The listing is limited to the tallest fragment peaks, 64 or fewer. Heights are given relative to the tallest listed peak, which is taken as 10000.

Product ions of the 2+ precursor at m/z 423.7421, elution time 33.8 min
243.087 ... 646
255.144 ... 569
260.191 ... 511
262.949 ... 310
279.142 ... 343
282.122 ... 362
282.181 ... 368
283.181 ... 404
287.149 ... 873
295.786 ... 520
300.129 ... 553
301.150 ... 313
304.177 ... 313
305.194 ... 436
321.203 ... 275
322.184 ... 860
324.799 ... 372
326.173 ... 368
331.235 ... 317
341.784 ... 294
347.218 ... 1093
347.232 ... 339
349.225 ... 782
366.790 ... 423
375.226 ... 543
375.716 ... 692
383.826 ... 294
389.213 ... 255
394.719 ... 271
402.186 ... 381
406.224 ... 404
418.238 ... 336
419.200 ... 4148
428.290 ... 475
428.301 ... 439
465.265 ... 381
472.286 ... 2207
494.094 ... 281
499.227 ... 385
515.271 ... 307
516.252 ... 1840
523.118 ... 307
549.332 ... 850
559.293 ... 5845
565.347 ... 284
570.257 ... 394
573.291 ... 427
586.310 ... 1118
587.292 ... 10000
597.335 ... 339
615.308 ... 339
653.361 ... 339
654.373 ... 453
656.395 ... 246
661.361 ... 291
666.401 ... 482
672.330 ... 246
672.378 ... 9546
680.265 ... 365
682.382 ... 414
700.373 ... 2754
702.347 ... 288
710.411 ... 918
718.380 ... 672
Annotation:
- y3 +ALK, 331.235
- y4 +P, 428.290
- b2 +FR, 304.177
- b3 +D, 419.200
- b4 +P, 516.252
- b5 +A, 587.292
- b6 +L, 700.373
- y6-NH3, 682.382
- b2-NH3, 287.149
- b4-NH3, 499.227
- b5-NH3, 570.257
- a5, 559.293
- a6, 672.378
- int(PAL), 282.181
Hits:
1) FRDPALK, 0.45
2) FRDPAIK, 0.45
I/L variants: identical fragment masses.

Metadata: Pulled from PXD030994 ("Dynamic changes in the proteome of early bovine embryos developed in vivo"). Organism(s): Bos taurus. Embryo pools lysed, reduced, alkylated and Trypsin/LysC digested with PreOmics iST kit; one embryo-equivalent (~300 ng) on Aurora C18 nanoLC column, 120 min gradient, timsTOF Pro DDA-PASEF; spectral counting quantification. Sample conditions: strain: Holstein (donor dams); material: pooled embryos; setting: developed in vivo; time: blastocyst. Proteins were digested with trypsin. MS/MS acquired on timsTOF Pro.